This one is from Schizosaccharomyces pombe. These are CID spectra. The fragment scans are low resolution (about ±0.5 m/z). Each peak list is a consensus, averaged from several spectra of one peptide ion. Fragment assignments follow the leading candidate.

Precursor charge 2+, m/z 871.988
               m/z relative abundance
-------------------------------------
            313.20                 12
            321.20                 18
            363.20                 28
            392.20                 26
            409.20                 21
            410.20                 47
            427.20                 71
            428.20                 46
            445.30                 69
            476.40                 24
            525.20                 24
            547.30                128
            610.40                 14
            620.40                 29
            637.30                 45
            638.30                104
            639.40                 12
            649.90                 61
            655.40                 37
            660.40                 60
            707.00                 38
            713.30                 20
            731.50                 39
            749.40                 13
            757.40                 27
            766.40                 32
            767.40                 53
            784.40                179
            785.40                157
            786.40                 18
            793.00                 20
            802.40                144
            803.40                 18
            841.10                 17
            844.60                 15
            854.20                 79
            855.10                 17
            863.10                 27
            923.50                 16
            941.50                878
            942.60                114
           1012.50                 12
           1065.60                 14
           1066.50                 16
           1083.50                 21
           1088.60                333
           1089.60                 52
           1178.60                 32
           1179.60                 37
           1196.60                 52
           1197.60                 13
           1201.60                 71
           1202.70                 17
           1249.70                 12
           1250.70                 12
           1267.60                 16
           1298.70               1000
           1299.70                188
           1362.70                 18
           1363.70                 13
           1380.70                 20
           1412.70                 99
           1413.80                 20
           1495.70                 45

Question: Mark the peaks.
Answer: 363.20: y3 +DTK, 476.40: y4 +L, 547.30: y5 +A, 660.40: y6 +I, 731.50: y7 +A, 941.50: y9 +PL, 1088.60: y10 +F, 1201.60: y11 +L, 1298.70: y12 +P, 649.90: y12++, 1412.70: y13 +N, 707.00: y13++, 757.40: y14++ +T, 793.00: y15++ +A, 445.30: b5, 655.40: b7 +PL, 802.40: b8 +F, 1012.50: b10 +PL, 1083.50: b11 +A, 1196.60: b12 +I, 1380.70: b14 +AL, 1495.70: b15 +D, 923.50: y9-H2O, 427.20: b5-H2O, 525.20: b6-NH3, 637.30: b7-H2O, 638.30: b7-NH3, 784.40: b8-H2O, 1178.60: b12-H2O, 1179.60: b12-NH3, 1362.70: b14-H2O, 863.10: precursor-H2O++, 639.40: b7-NH3 iso1, 803.40: b8 iso1, 942.60: y9 iso1, 1089.60: y10 iso1, 1197.60: b12 iso1, 1202.70: y11 iso1, 1299.70: y12 iso1, 1413.80: y13 iso1

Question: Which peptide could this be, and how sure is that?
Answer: ASATNPLFPLAIALDTK
Reliability: secure
Other possibilities: none in contention

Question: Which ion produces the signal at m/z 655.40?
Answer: m/z 655.40: b7, the first 7 residues (ASATNPL), charge 1+.